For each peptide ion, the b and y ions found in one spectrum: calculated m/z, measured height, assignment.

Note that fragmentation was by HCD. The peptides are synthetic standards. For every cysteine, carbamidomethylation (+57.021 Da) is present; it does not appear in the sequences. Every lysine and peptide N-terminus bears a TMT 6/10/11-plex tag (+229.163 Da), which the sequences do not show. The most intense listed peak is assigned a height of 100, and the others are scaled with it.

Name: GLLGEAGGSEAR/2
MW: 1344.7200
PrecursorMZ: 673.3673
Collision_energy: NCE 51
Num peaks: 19
175.119 81 y1
246.156 69 y2
287.192 100 b1
375.199 4 y3
400.276 64 b2
462.231 3 y4
513.360 37 b3
519.252 3 y5
570.381 42 b4
576.274 6 y6
647.311 16 y7
699.424 53 b5
770.461 8 b6
776.353 2 y8
827.482 9 b7
833.375 5 y9
884.504 6 b8
946.459 3 y10
971.536 1 b9

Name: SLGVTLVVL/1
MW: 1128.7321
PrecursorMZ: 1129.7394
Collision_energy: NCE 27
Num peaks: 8
317.202 3 b1
430.286 9 b2
487.308 5 b3
586.376 27 b4
687.424 25 b5
800.508 50 b6
899.576 100 b7
998.645 69 b8

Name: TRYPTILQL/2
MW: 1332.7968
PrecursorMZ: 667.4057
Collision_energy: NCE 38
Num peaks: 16
132.102 15 y1
260.160 24 y2
331.218 5 b1
373.245 5 y3
424.745 70 b5++
481.287 100 b6++
487.319 22 b2
537.829 100 b7++
601.858 89 b8++
650.382 10 b3
684.429 3 y6
848.483 26 b5
961.567 47 b6
1003.594 3 y8
1074.651 31 b7
1202.709 3 b8

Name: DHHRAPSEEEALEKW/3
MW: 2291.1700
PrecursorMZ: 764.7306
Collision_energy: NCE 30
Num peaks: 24
205.097 7 y1
345.197 100 b1
388.212 30 b4++
423.730 17 b5++
482.256 13 b2
562.355 43 y2
580.294 37 b8++
619.315 7 b3
644.815 41 b9++
691.398 39 y3
709.337 61 b10++
744.855 59 b11++
759.388 78 y11++
801.397 28 b12++
804.482 26 y4
837.438 15 y12++
865.918 30 b13++
875.519 30 y5
905.968 37 y13++
974.497 87 y14++
1004.561 20 y6
1133.604 19 y7
1446.731 7 y10
1517.769 7 y11

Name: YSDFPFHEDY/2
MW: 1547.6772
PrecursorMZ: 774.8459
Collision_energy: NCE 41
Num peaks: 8
182.081 3 y1
393.234 8 b1
480.266 6 b2
563.210 4 y4
595.292 100 b3
742.361 57 b4
839.414 17 b5
986.482 17 b6